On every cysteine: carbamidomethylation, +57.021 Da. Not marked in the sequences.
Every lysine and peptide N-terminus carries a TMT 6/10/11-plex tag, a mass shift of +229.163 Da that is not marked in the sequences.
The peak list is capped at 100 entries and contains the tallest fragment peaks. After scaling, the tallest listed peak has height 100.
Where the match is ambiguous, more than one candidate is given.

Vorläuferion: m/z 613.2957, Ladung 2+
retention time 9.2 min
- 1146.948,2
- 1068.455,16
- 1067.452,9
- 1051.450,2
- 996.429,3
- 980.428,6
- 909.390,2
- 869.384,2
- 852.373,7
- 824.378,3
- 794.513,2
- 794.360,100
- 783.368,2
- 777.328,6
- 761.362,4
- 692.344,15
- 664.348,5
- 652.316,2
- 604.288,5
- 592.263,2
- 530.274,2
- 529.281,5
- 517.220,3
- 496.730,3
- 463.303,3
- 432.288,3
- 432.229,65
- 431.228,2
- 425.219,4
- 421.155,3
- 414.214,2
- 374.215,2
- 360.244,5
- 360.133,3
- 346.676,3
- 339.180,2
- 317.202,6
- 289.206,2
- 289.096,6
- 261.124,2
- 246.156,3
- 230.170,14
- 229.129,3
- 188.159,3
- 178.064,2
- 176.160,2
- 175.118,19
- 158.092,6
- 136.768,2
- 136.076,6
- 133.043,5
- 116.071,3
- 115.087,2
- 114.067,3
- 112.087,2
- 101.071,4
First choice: SDPYCQAR (prob. 99%)
Formula: C48[13C]4H81N14[15N]O17S
Monoisotopic mass: 1224.5760 Da
Explained intensity: 78%
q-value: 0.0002
Neutral mass: 1224.577 Da
Residues whose order the peaks leave open: none
Peak labels: 101.07: imm Q | 112.09: imm R-NH3 | 133.04: imm C(cam) | 136.08: imm Y | 158.09: y1-NH3 | 175.12: y1 | 229.13: y2-NH3 | 230.17: tag ion | 246.16: y2 | 261.12: int PY | 289.10: int CQ | 289.21: a1 | 317.20: b1 | 360.13: int CQA | 374.22: y3 | 414.21: b2-H2O | 421.16: int PYC | 432.23: b2 | 517.22: y4-NH3 | 529.28: b3 | 604.29: prec-H2O++ | 664.35: a4 | 692.34: b4 | 777.33: y6-NH3 | 794.36: y6 | 824.38: a5 | 852.37: b5 | 909.39: y7 | 980.43: b6

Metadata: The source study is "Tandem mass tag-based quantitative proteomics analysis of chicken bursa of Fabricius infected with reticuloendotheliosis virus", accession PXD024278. Derived from Gallus gallus. The digest was prepared with trypsin. Fragmentation: HCD; instrument: Q Exactive Plus.